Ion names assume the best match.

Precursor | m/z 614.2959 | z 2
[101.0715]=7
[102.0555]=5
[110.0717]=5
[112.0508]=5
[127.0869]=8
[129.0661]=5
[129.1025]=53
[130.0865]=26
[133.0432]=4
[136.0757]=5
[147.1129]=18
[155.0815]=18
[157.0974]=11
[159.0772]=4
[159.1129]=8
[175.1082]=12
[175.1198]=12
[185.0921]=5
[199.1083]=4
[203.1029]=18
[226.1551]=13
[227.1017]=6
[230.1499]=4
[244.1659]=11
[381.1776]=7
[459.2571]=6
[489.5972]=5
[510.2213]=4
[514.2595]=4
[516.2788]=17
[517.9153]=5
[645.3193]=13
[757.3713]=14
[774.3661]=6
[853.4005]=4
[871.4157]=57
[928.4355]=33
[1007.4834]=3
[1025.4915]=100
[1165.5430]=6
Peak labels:
- y1, 147.1129
- y4, 459.2571
- y5, 516.2788
- y6, 645.3193
- y7, 774.3661
- y8, 871.4157
- y9, 928.4355
- y10, 1025.4915
- b2, 203.1029
- y1-H2O, 129.1025
- y1-NH3, 130.0865
- y8-H2O, 853.4005
- y10-H2O, 1007.4834
- b2-H2O, 185.0921
- a2, 175.1082
- int. PG-CO, 127.0869
- int. PG, 155.0815
- int. TP, 199.1083
- int. PE, 227.1017
- int. PGPE, 381.1776
- int. PGPEE, 510.2213
- Q immonium, 101.0715
- E immonium, 102.0555
Assignment: TTPGPEEGPSQK
Confidence in the match: 0.99
PTMs: none; Elemental formula: C51H82N14O21; Intensity explained: 78%; Cleavages seen: 8 of 11; Protein: Proline-rich protein 14 (PRR14, Q9BWN1); Precursor neutral mass: 1226.577 Da; Residues whose order the peaks leave open: P9-Q11

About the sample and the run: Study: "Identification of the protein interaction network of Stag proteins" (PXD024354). The sample originates from Homo sapiens. Sample conditions: strain: HCT116 RAD21-mAID-mClover OsTIR1; material: chromatin-bound protein immunoprecipitate. Digestion protease: trypsin. MS used: Q Exactive. The software merged each recognised isotope cluster into one peak at charge 1.